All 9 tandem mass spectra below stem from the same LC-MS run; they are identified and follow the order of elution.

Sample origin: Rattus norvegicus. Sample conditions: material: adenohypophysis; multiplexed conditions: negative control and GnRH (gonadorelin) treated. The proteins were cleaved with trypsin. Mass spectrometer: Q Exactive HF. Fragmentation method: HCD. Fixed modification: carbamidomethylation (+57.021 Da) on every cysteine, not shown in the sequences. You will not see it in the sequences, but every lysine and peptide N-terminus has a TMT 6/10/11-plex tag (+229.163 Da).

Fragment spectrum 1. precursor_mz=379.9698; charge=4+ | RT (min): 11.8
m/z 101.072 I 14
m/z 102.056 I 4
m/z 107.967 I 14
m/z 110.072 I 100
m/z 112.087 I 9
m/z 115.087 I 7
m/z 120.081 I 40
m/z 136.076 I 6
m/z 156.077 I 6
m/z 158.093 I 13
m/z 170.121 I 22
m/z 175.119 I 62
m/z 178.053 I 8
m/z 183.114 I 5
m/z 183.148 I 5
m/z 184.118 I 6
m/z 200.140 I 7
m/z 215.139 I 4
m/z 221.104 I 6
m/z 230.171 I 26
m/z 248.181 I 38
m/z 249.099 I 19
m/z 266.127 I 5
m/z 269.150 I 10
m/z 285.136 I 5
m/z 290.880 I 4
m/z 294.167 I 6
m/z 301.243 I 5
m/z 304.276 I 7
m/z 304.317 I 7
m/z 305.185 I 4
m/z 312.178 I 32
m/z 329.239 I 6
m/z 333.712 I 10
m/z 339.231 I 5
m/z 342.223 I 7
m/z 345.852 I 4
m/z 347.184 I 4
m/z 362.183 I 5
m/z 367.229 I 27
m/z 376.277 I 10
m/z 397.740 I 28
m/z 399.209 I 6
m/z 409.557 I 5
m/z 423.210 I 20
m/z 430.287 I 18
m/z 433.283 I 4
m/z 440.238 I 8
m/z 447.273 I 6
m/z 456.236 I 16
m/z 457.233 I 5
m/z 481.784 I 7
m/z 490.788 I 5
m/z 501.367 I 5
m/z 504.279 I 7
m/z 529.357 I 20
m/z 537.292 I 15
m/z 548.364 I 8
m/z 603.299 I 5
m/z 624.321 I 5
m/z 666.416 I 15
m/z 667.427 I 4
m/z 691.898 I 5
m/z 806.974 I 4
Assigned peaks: 175.12 = y1, 312.18 = y2, 440.24 = y3, 537.29 = y4, 269.15 = y4^2, 624.32 = y5, 329.24 = b1, 430.29 = b2, 529.36 = b3, 666.42 = b4, 333.71 = b4^2, 397.74 = b5^2, 447.27 = b6^2, 490.79 = b7^2, 158.09 = y1-17, 294.17 = y2-18, 423.21 = y3-17, 481.78 = b7-18^2, 301.24 = a1, 266.13 = int(HQ), 101.07 = immonium Q, 110.07 = immonium H, 112.09 = immonium R-17, 230.17 = cleaved tag
Likeliest peptide: VTVHQVSPQHR (99%)

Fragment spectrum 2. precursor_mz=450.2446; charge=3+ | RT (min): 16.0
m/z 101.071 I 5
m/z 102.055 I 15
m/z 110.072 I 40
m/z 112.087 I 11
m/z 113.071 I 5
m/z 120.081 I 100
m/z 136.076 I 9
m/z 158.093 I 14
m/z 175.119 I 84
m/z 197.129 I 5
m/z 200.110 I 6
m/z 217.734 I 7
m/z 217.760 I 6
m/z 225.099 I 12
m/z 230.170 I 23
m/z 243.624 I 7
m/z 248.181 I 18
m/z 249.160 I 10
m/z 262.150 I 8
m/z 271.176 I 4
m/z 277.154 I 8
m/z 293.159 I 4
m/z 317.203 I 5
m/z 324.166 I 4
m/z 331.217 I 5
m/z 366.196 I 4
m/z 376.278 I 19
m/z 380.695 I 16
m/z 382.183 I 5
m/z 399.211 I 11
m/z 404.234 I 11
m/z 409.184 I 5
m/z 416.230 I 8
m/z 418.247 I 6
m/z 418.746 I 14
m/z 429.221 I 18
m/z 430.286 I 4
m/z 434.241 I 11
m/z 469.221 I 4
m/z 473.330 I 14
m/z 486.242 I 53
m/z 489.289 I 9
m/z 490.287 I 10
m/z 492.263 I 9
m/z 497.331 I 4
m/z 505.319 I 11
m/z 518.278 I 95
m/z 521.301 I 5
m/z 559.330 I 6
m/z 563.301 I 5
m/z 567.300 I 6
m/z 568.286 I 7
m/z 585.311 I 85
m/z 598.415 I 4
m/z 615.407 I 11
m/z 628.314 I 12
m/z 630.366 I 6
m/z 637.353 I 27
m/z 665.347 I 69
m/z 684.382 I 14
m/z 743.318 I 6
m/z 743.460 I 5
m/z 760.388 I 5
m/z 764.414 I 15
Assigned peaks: 175.12 = y1, 262.15 = y2, 399.21 = y3, 200.11 = y3^2, 486.24 = y4, 243.62 = y4^2, 585.31 = y5, 293.16 = y5^2, 684.38 = y6, 416.23 = y7^2, 317.20 = b1, 404.23 = b2, 518.28 = b3, 665.35 = b4, 764.41 = b5, 158.09 = y1-17, 382.18 = y3-17, 469.22 = y4-17, 567.30 = y5-18, 568.29 = y5-17, 490.29 = a3, 637.35 = a4, 225.10 = int(SH), 324.17 = int(VSH), 110.07 = immonium H, 112.09 = immonium R-17, 120.08 = immonium F, 230.17 = cleaved tag
Likeliest peptide: SSNFVVSHSR (99%)

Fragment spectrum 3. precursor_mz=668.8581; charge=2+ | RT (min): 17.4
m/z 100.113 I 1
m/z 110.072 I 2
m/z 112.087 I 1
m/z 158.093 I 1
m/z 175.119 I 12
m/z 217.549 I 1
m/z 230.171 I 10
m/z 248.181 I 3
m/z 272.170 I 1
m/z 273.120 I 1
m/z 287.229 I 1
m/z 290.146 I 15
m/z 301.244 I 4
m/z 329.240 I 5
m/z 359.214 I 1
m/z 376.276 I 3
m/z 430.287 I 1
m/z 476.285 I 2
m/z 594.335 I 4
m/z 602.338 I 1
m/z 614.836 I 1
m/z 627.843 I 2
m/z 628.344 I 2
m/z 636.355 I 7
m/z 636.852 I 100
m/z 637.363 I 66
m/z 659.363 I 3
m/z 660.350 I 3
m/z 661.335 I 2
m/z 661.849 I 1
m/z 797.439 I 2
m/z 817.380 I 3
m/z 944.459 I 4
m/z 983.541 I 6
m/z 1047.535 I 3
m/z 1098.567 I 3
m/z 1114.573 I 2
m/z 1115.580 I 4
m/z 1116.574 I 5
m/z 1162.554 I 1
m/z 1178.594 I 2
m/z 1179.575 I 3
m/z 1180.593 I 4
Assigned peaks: 175.12 = y1, 476.29 = y4, 329.24 = b1, 158.09 = y1-17, 797.44 = b5-64, 301.24 = a1, 660.35 = precursor-17^2, 112.09 = immonium R-17, 230.17 = cleaved tag
Likeliest peptide: VQM[+15.9949]QELSTR (90%)

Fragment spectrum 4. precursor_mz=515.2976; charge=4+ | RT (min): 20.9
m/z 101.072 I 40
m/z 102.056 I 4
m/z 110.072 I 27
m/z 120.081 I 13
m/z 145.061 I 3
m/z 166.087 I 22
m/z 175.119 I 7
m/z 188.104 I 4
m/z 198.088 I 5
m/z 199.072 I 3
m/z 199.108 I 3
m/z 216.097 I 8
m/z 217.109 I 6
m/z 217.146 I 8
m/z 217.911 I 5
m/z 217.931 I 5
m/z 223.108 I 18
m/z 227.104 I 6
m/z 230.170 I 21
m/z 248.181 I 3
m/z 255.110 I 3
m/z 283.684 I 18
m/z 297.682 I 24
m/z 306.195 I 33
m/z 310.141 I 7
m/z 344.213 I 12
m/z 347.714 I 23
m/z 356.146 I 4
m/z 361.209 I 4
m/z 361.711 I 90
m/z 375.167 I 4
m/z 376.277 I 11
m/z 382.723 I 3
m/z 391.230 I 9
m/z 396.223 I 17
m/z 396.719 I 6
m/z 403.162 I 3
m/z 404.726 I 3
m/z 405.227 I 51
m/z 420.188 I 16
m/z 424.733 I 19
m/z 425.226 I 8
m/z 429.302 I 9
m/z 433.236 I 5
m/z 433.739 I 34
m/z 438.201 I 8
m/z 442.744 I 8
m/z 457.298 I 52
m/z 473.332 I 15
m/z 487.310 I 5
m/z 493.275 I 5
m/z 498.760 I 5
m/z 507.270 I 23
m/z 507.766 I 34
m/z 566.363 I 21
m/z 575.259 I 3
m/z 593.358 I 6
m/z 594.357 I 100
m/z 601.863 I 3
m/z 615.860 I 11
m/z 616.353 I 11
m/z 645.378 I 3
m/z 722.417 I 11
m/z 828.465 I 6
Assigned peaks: 376.28 = y1, 473.33 = y2, 828.47 = y5, 487.31 = b3, 616.35 = b4, 615.86 = b7^2, 101.07 = immonium Q, 102.06 = immonium E, 230.17 = cleaved tag
Likeliest peptide: TVGEEQKPEEPK (90%)

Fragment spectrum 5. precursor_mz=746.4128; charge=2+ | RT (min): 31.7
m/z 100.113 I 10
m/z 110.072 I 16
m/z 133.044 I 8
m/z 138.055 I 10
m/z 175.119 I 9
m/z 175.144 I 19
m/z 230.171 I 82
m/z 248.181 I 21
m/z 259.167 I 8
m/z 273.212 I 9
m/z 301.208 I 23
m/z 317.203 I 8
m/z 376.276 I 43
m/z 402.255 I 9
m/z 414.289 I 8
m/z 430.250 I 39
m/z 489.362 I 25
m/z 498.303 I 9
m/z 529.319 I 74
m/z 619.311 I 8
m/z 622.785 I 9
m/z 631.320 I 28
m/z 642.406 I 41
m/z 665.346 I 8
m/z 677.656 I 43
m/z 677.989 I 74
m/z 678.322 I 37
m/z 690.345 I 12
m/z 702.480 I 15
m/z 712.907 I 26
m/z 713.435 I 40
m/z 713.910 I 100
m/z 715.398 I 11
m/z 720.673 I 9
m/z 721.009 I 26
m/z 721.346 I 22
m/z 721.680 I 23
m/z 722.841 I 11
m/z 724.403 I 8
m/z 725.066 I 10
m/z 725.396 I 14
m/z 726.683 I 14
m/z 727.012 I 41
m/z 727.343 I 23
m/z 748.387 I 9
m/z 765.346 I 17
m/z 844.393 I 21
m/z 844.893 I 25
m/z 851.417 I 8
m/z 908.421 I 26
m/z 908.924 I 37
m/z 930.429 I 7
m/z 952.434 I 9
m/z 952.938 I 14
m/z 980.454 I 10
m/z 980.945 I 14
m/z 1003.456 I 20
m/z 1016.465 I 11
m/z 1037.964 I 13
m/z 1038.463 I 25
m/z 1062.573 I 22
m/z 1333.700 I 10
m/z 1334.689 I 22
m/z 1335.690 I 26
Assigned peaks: 376.28 = y1, 489.36 = y2, 1062.57 = y7, 301.21 = b1, 430.25 = b2, 1003.46 = b7, 273.21 = a1, 402.26 = a2, 230.17 = cleaved tag
Likeliest peptide: AEPMTEDLK (90%)
Looks chimeric with: EGILADCEK (2+, m/z 746.91): 529.32 = b3, 642.41 = b4, 665.35 = y3, 713.44 = b5, 851.42 = y5

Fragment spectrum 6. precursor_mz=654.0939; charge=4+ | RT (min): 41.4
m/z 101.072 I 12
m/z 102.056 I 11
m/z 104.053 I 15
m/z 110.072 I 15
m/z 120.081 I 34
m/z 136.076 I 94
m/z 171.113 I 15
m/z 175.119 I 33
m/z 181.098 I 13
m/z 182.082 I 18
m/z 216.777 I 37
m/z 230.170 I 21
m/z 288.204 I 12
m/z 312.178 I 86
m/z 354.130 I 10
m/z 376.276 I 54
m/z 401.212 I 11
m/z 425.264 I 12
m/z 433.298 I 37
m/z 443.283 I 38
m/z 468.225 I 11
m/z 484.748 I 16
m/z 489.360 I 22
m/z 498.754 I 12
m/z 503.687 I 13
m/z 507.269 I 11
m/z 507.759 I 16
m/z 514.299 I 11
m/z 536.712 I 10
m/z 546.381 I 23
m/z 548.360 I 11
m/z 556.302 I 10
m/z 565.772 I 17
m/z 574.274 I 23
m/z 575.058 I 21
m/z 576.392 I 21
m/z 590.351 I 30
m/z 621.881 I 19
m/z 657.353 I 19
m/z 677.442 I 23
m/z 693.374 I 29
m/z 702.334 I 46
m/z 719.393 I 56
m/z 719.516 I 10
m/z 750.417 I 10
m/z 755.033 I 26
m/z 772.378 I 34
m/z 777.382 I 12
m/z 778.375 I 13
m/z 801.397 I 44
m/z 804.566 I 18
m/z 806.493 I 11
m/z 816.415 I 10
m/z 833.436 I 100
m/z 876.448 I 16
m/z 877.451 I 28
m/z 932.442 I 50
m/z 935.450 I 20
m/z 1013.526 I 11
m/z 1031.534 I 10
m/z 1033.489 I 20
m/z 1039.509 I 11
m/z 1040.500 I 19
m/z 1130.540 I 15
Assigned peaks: 175.12 = y1, 401.21 = y3, 514.30 = y4, 693.37 = b7^2, 101.07 = immonium Q, 102.06 = immonium E, 120.08 = immonium F, 136.08 = immonium Y, 230.17 = cleaved tag
Likeliest peptide: EKYTFEEIQQETDIPER (90%)
Looks chimeric with: NVFENPTMVQFDHR (3+, m/z 655.00): 312.18 = y2, 443.28 = b2, 574.27 = y4, 590.35 = b3, 702.33 = y5, 719.39 = b4, 801.40 = y6, 833.44 = b5, 932.44 = y7, 1031.53 = b7, 1033.49 = y8, 1130.54 = y9

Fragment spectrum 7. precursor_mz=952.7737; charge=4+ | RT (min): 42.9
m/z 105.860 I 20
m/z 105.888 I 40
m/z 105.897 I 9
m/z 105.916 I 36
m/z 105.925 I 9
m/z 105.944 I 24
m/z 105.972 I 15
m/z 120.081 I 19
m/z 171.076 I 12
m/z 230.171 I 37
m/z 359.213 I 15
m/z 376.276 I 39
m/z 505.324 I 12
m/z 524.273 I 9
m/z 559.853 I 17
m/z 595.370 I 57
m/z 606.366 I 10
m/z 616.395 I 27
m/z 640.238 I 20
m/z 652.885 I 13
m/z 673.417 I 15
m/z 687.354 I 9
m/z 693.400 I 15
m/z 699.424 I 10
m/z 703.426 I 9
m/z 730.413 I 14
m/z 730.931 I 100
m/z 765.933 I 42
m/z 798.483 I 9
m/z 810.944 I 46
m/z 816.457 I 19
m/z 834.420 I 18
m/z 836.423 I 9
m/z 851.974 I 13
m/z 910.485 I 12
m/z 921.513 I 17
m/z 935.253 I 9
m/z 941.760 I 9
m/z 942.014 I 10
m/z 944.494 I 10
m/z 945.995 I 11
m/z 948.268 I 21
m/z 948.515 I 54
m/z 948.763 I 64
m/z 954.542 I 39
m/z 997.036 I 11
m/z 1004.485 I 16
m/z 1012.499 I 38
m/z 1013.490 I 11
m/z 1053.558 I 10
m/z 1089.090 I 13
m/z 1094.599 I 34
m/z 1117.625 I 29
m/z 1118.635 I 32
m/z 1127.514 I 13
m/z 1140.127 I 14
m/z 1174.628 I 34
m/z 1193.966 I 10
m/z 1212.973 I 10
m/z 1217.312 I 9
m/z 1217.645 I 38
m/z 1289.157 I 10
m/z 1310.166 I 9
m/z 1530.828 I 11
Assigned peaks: 376.28 = y1, 703.43 = y4, 595.37 = y6^2, 652.89 = y7^2, 765.93 = y9^2, 816.46 = y10^2, 851.97 = y11^2, 1094.60 = y16^2, 1174.63 = y17^2, 1289.16 = y19^2, 359.21 = b1, 559.85 = b6^2, 616.40 = b7^2, 673.42 = b8^2, 730.93 = b9^2, 810.94 = b10^2, 997.04 = b14^2, 1053.56 = b15^2, 1089.09 = b16^2, 1310.17 = b20^2, 948.27 = precursor-18^4, 948.52 = precursor-17^4, 120.08 = immonium F, 230.17 = cleaved tag, 948.76 = precursor-17^4 iso1
Likeliest peptide: EFIAKAINDCPTSSLATPEDKEQAQK (99%)

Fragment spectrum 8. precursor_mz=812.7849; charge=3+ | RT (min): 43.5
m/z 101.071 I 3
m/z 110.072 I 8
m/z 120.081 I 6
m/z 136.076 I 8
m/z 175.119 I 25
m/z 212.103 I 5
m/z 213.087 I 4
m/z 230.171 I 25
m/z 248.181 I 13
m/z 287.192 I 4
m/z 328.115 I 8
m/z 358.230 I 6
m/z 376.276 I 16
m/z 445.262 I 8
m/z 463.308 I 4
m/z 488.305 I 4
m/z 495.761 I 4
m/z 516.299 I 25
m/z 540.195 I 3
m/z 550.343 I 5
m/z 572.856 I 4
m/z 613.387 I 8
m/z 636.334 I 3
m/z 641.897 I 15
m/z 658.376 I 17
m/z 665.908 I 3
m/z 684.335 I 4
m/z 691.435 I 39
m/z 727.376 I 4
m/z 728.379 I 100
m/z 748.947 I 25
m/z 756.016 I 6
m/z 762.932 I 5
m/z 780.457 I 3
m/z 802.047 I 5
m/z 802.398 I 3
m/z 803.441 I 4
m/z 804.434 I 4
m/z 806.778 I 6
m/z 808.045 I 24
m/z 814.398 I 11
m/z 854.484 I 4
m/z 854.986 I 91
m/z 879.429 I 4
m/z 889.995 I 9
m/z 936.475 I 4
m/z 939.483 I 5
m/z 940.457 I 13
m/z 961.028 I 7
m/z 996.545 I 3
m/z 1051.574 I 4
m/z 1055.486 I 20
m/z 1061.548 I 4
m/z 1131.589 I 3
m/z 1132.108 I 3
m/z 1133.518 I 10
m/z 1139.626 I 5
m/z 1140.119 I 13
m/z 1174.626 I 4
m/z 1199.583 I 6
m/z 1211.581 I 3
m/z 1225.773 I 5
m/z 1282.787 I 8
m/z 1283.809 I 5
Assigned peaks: 175.12 = y1, 658.38 = y5, 1225.77 = y8, 613.39 = y8^2, 1282.79 = y9, 641.90 = y9^2, 691.44 = y10^2, 748.95 = y11^2, 854.99 = y13^2, 961.03 = y15^2, 996.55 = y16^2, 287.19 = b1, 358.23 = b2, 445.26 = b3, 516.30 = b4, 728.38 = b6, 940.46 = b8, 1055.49 = b9, 1211.58 = b11, 890.00 = b14^2, 488.31 = a4, 806.78 = precursor-18^3, 213.09 = int(PD), 328.12 = int(DPD), 540.20 = int(PDPDD), 230.17 = cleaved tag
Likeliest peptide: GASAPDPDDVGPLKPCLLR (99%)

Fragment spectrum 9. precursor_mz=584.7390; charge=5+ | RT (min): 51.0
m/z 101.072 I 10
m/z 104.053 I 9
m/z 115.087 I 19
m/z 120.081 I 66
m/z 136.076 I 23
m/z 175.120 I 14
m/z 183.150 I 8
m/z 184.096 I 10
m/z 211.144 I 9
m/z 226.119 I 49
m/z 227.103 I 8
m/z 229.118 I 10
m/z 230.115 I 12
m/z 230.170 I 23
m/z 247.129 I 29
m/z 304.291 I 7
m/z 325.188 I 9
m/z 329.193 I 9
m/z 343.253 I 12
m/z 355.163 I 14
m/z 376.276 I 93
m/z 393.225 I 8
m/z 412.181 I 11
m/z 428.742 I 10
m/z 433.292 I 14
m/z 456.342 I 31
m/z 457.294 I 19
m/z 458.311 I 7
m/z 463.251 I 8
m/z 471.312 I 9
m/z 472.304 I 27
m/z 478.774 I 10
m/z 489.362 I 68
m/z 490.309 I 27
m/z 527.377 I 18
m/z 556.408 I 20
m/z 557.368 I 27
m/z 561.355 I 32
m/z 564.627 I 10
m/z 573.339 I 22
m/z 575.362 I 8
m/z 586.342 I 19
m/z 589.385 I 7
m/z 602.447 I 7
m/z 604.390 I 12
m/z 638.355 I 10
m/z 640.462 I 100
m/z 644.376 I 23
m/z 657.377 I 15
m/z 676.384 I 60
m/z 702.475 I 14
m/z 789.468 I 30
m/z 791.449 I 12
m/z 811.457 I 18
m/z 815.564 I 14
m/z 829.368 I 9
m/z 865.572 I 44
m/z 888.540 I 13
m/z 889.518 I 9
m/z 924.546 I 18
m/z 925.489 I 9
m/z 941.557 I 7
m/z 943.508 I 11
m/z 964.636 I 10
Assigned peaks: 376.28 = y1, 489.36 = y2, 602.45 = y3, 586.34 = b4, 657.38 = b5, 943.51 = b8, 925.49 = b8-18, 101.07 = immonium Q, 230.17 = cleaved tag
Likeliest peptide: GIEGAQASPLIPGAGEIINADNIIK (90%)